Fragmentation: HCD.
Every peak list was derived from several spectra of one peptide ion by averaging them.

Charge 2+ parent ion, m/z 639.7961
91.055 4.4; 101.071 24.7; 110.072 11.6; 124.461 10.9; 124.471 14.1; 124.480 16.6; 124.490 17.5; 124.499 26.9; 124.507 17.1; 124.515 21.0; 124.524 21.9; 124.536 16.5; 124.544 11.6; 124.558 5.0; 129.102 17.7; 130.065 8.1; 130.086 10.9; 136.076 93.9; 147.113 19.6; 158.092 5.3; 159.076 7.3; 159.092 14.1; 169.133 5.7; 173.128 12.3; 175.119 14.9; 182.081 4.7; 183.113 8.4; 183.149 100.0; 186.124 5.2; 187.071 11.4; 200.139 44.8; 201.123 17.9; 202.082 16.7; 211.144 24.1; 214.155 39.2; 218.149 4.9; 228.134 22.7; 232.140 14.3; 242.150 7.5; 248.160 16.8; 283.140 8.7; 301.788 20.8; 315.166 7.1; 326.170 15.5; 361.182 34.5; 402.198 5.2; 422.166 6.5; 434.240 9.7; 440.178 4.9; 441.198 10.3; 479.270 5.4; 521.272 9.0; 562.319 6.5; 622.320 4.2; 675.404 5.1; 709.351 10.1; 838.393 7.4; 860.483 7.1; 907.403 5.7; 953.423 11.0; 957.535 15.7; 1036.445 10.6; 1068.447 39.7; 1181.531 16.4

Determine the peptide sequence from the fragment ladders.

Taking the precursor at m/z 639.7961 with its charge of 2+, we get a neutral mass of 1277.578 Da.

y ions read from the C-terminal end; the starting point is water plus a proton (19.018):
y1 147.113: +128.095 = K
y2 248.160: +101.047 = T
y3 434.240: +186.080 = W
y4 521.272: +87.032 = S
y5 622.320: +101.048 = T
y6 709.351: +87.031 = S
y7 838.393: +129.042 = E
y8 953.423: +115.030 = D
y9 1068.447: +115.024 = D
y10 1181.531: +113.084 = L/I
How far from the last y ion to MH+? 97.05 = P

b series, N-terminal residue first, counted from a proton (1.007):
b2 211.144: +210.137 = a mass that would fit L/I + P
b3 326.170: +115.026 = D
b4 441.198: +115.028 = D

Peptide matched to the spectrum: PLDDESTSWTK, computed mass 1277.578 Da. The mass differences alone cannot distinguish L from I.

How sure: 99%
Peak identities: y1-H2O (129.102) | y1-NH3 (130.086) | y1 (147.113) | W immonium (159.092) | a2 (183.149) | b2 (211.144) | y2 (248.160) | b3 (326.170) | y3 (434.240) | b4 (441.198) | y4 (521.272) | y5 (622.320) | y6 (709.351) | y7 (838.393) | y8 (953.423) | y9 (1068.447) | y10 (1181.531)